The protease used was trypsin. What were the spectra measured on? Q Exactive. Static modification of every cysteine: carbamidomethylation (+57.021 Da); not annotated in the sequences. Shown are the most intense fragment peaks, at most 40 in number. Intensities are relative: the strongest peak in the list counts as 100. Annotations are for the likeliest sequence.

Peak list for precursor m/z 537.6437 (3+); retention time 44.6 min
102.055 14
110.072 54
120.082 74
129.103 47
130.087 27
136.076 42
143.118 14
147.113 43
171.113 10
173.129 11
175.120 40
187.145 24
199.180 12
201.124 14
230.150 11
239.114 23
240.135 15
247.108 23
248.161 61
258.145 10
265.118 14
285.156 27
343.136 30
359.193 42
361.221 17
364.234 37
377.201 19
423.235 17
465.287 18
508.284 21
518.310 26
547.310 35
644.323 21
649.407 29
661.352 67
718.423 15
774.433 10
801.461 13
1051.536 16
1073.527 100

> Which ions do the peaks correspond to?
147.11  y1
248.16  y2
377.20  y3
547.31  y5
661.35  y6
774.43  y7
364.23  b3
465.29  b4
649.41  b6
129.10  y1-H2O
130.09  y1-NH3
230.15  y2-H2O
359.19  y3-H2O
644.32  y6-NH3
518.31  b5-H2O
718.42  b7-H2O
199.18  a2
143.12  internal-GI-CO
171.11  internal-GI
173.13  internal-LS-CO
201.12  internal-LS
239.11  internal-HT
285.16  internal-ING
423.24  internal-IHTA
102.06  Imm-E
110.07  Imm-H

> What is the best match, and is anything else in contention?
1. LIHTALSTINGIETK, confident

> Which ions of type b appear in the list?
b3, b4 and b6.

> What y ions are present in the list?
y1, y2, y3, y5, y6 and y7.